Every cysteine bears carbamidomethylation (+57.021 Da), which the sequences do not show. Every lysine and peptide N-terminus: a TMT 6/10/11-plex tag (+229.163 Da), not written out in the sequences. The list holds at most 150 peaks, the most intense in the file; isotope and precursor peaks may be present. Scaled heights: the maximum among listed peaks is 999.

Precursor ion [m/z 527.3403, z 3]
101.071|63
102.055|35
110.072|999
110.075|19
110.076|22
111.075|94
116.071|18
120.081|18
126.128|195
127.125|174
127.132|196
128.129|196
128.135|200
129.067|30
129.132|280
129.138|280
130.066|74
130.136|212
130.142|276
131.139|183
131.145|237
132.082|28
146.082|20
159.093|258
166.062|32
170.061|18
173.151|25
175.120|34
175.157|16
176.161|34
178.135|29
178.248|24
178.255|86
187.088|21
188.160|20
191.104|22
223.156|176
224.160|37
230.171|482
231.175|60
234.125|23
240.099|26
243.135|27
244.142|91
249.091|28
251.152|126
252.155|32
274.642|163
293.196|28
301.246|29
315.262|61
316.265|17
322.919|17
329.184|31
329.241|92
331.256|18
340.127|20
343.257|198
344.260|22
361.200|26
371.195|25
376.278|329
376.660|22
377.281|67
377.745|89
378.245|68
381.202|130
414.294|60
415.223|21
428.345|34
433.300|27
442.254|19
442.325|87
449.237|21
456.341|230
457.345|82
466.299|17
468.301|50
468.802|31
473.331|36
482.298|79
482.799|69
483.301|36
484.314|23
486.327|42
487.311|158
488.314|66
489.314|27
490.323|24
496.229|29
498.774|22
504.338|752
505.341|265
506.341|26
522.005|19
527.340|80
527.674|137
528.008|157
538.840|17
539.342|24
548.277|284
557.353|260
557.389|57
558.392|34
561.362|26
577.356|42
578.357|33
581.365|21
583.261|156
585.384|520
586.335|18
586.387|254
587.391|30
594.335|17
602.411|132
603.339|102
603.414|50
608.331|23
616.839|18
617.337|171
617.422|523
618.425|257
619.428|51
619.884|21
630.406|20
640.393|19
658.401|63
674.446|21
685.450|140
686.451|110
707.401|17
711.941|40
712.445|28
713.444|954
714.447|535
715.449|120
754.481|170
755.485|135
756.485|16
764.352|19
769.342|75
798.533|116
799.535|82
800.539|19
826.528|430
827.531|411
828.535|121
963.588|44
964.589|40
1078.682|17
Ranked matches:
- LLEQIHIQK (0.99)
Monoisotopic mass: 1578.9863 Da | Precursor mass error: +8.1 ppm | Explained intensity: 77% | Cleavages seen: 8 of 8 | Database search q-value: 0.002 | Species: Desulfitobacterium hafniense | Peptide ends: one end was not made by the enzyme | Order taken from the database: none
Labelled peaks:
imm Q	101.071
imm E	102.055
imm H	110.072
imm H 13C	111.075
tag reporter	126.128
tag reporter	127.125
tag reporter	127.132
tag reporter	128.129
tag reporter	128.135
tag reporter	129.132
tag reporter	129.138
tag reporter	130.136
tag reporter	130.142
tag reporter	131.139
tag reporter	131.145
internal IH-CO	223.156
internal IH-CO 13C	224.160
intact tag	230.171
intact tag 13C	231.175
internal LE	243.135
internal IH	251.152
internal IH 13C	252.155
a1	315.262
a1 13C	316.265
b1	343.257
b1 13C	344.260
internal LEQ	371.195
y1	376.278
y1 13C	377.281
y4^2	377.745
y4^2 13C	378.245
a2	428.345
b2	456.341
b2 13C	457.345
b6^2	482.298
b6^2 13C	482.799
b6^2 13C2	483.301
y2-H2O	486.327
y2-NH3	487.311
y2-NH3 13C	488.314
y2-NH3 13C2	489.314
y2	504.338
y2 13C	505.341
y2 13C2	506.341
prec^3	527.340
prec^3 13C	527.674
prec^3 13C2	528.008
b7^2	538.840
a3	557.389
a3 13C	558.392
b3	585.384
b3 13C	586.387
b3 13C2	587.391
y3	617.422
y3 13C	618.425
y3 13C2	619.428
a4	685.450
a4 13C	686.451
b4	713.444
b4 13C	714.447
b4 13C2	715.449
y4	754.481
y4 13C	755.485
y4 13C2	756.485
a5	798.533
a5 13C	799.535
a5 13C2	800.539
b5	826.528
b5 13C	827.531
b5 13C2	828.535
b6	963.588
b6 13C	964.589

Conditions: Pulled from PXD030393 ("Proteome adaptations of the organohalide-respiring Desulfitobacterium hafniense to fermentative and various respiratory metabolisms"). Organism of origin: Desulfitobacterium hafniense DCB-2. Recorded for this sample: strain: DCB-2; material: cells; extract: OFF-Gel peptide fraction; fraction: 09. Digested with trypsin. The peptide ions were fragmented by HCD; the mass spectrometer was Orbitrap Fusion Lumos.